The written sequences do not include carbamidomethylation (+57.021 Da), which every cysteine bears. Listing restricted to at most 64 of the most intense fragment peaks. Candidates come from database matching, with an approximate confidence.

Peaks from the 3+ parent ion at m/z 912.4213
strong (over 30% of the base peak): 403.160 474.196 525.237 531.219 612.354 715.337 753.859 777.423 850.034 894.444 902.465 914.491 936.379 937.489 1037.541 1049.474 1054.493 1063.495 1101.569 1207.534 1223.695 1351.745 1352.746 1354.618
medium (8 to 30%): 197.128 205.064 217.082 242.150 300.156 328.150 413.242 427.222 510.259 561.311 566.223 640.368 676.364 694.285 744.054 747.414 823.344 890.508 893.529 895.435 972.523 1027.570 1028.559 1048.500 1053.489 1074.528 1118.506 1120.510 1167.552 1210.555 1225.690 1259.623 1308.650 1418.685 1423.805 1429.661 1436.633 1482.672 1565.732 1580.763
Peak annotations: 300.156 b3, 403.160 y7-NH3++, 413.242 b4, 510.259 b5-NH3, 525.237 y9++, 566.223 y5, 640.368 b6, 694.285 y6, 936.379 y8, 1049.474 y9, 1120.510 y10, 1207.534 y11, 1429.661 b14
Proposed peptide: LGELNIGM[Oxidation]DGLGNEVSALNQQCN[Deamidated]GSK (85%)
Elemental formula: C110H183N33O44S2; Error: -4.3 ppm; Intensity explained: 18%; Bonds covered: 10 of 25; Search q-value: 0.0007; Organism: Homo sapiens; Precursor neutral mass: 2734.242 Da; Order taken from the database: L1-E3, N5-I6, G7-E14, N19-Q20, C22-K26

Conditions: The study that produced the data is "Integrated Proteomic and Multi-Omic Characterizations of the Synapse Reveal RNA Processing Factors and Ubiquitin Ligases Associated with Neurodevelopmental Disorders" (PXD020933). Species in the dataset: Homo sapiens and Mus musculus. Sample details: strain: hiPSC-derived induced neurons; material: induced neurons; time: 3 weeks; extract: postsynaptic density fraction. The digesting enzyme was trypsin. Setup: Q Exactive, HCD.